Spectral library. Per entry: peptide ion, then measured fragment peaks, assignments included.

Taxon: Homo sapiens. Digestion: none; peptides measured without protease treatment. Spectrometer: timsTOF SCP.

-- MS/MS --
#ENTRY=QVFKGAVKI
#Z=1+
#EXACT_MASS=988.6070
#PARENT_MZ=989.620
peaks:
(1011.66 : 4)
(995.46 : 3)
(993.42 : 3)
(991.85 : 3)
(991.52 : 20)
(982.74 : 3)
(974.53 : 11)
(972.60 : 100) (p-NH3+)
(971.61 : 35) (p-H2O+)
(965.51 : 1)
(962.58 : 4)
(961.44 : 10)
(957.50 : 6)
(954.63 : 10)
(949.62 : 4)
(947.57 : 5)
(942.48 : 6)
(936.58 : 4)
(936.48 : 4)
(887.49 : 9)
(876.53 : 1)
(858.52 : 52) (b8+)
(840.51 : 11) (b8-H2O+)
(799.44 : 6)
(792.80 : 3)
(784.47 : 3)
(777.43 : 4)
(770.40 : 8)
(762.49 : 31) (y7+)
(731.60 : 5)
(730.43 : 96) (b7+)
(714.54 : 3)
(713.40 : 15) (b7-NH3+)
(712.41 : 4) (b7-H2O+)
(702.44 : 18) (a7+)
(686.41 : 3)
(684.42 : 16)
(675.33 : 4)
(667.39 : 2)
(666.40 : 12)
(666.29 : 6)
(638.36 : 6)
(632.72 : 3)
(631.35 : 66) (b6+)
(621.54 : 2)
(615.42 : 21) (y6+)
(614.33 : 7) (b6-NH3+)
(613.35 : 43) (b6-H2O+)
(612.34 : 11)
(611.33 : 3)
(605.37 : 7)
(603.36 : 3) (a6+)
(602.33 : 7)
(600.34 : 4)
(597.32 : 5)
(589.40 : 5)
(585.34 : 8)
(566.33 : 5)
(560.32 : 12) (b5+)
(552.28 : 8)
(543.31 : 13)
(527.27 : 4)
(525.28 : 10)
(520.25 : 5)
(515.30 : 5)
(513.26 : 4)
(503.30 : 23) (b4+)
(493.25 : 5)
(488.27 : 5)
(487.33 : 33) (y5+)
(486.27 : 6)
(484.32 : 12)
(475.31 : 3) (a4+)
(460.26 : 9)
(460.17 : 6)
(456.27 : 5)
(456.17 : 5)
(434.22 : 4)
(432.26 : 5) (int(VFKG))
(430.30 : 8) (y4+)
(415.24 : 2)
(414.20 : 6)
(405.67 : 1)
(404.24 : 4)
(401.17 : 6)
(392.23 : 5)
(376.21 : 5)
(375.19 : 11)
(372.15 : 3)
(371.28 : 3)
(356.23 : 9) (int(KGAV))
(329.20 : 4)
(327.21 : 4)
(316.19 : 6)
(288.16 : 4)
(278.13 : 6)
(276.17 : 6) (int(FK))
Conf.: 0.99

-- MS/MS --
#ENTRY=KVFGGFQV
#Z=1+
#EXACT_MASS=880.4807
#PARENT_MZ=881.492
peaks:
(887.50 : 6)
(885.18 : 3)
(884.28 : 4)
(883.85 : 2)
(864.47 : 27) (p-NH3+)
(863.47 : 13) (p-H2O+)
(862.49 : 2)
(854.44 : 4)
(853.50 : 4)
(852.54 : 3)
(846.46 : 4)
(836.45 : 4)
(820.44 : 3)
(782.56 : 2)
(782.42 : 16)
(775.34 : 2)
(764.41 : 76) (b7+)
(763.39 : 4)
(754.40 : 3) (y7+ isotope)
(753.40 : 12) (y7+)
(752.24 : 4)
(747.39 : 18) (b7-NH3+)
(736.40 : 15)
(720.39 : 14)
(702.36 : 7)
(696.37 : 3)
(684.28 : 2)
(682.43 : 3)
(678.35 : 5)
(674.33 : 4)
(665.35 : 3)
(660.35 : 3)
(654.33 : 100) (y6+)
(653.38 : 9)
(636.35 : 77) (b6+)
(635.23 : 3)
(632.33 : 6)
(625.30 : 4)
(618.35 : 3) (b6-H2O+)
(608.36 : 36) (a6+)
(599.35 : 3)
(591.32 : 5)
(582.32 : 4)
(573.31 : 4)
(571.30 : 2)
(566.28 : 2)
(560.29 : 3)
(558.73 : 3)
(555.26 : 2)
(551.30 : 3)
(544.17 : 3)
(538.26 : 3)
(537.25 : 24)
(536.27 : 3)
(533.16 : 3)
(528.26 : 3)
(520.22 : 11)
(519.23 : 5)
(509.26 : 10)
(509.16 : 2)
(507.26 : 24) (y5+)
(493.23 : 2)
(492.26 : 5)
(490.23 : 2) (y5-NH3+)
(489.28 : 17) (b5+)
(481.33 : 3)
(480.26 : 2)
(475.24 : 3)
(472.27 : 5) (b5-NH3+)
(471.28 : 3) (b5-H2O+)
(469.23 : 2)
(461.29 : 3) (a5+)
(460.22 : 3)
(455.30 : 2)
(454.27 : 4)
(444.23 : 3)
(435.24 : 2)
(432.26 : 5) (b4+)
(419.23 : 4)
(414.23 : 3)
(409.19 : 13) (int(FGGF))
(404.27 : 5) (a4+)
(399.22 : 6)
(396.23 : 3)
(393.22 : 8) (y3+)
(390.18 : 9) (int(GGFQ))
(386.24 : 6)
(381.20 : 8)
(375.24 : 15) (b3+)
(371.17 : 2)
(363.21 : 3)
(361.19 : 5) (int(VFGG))
(358.22 : 3)
(347.25 : 4) (a3+)
(333.14 : 3)
(311.21 : 3)
(311.11 : 3)
(262.12 : 2) (int(FGG))
(246.15 : 3) (y2+)
(229.12 : 6)
Conf.: 0.99